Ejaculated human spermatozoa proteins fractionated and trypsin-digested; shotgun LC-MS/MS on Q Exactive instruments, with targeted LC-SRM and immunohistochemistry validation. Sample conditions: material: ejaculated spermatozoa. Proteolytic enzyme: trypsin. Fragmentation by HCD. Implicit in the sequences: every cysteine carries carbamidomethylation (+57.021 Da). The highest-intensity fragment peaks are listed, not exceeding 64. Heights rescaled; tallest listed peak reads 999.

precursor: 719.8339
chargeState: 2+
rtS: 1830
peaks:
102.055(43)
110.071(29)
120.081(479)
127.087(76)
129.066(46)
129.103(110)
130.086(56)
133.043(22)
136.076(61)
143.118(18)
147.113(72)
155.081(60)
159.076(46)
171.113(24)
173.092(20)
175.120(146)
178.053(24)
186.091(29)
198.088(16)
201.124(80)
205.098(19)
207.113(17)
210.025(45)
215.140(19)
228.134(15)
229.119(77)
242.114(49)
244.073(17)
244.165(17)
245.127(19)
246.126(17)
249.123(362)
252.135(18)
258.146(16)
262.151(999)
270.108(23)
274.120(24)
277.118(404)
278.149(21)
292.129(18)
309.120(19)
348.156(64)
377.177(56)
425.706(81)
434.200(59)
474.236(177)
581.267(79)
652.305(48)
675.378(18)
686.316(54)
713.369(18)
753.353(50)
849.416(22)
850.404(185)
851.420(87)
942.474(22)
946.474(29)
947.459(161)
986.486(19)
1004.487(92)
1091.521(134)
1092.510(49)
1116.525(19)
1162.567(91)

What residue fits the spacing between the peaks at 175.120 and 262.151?
Gap of 87.031 observed, consistent with residue mass 87.032 for serine (S).

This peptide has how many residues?
14 residues.

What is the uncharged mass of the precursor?
1437.653 Da. Working: subtract the proton mass 1.00728 from the m/z, then multiply by 2.

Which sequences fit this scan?
FEASGPPTAFGN[Deamidated]SR - 99%

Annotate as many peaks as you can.
262.151: y2, 120.081: imm F, 277.118: b2, 249.123: a2, 850.404: y8, 474.236: y9 2+, 947.459: y9, 175.120: y1, 1091.521: y11, 1004.487: y10, 425.706: y8 2+, 581.267: y5, 127.087: int. GP-CO, 348.156: b3, 155.081: int. GP, 434.200: y4, 377.177: y3, 686.316: b7, 753.353: y7, 242.114: int. SGP, 652.305: y6, 159.076: int. AS, 102.055: imm E, 173.092: int. TA, 205.098: int. FG, 245.127: y2-NH3, 252.135: int. GPP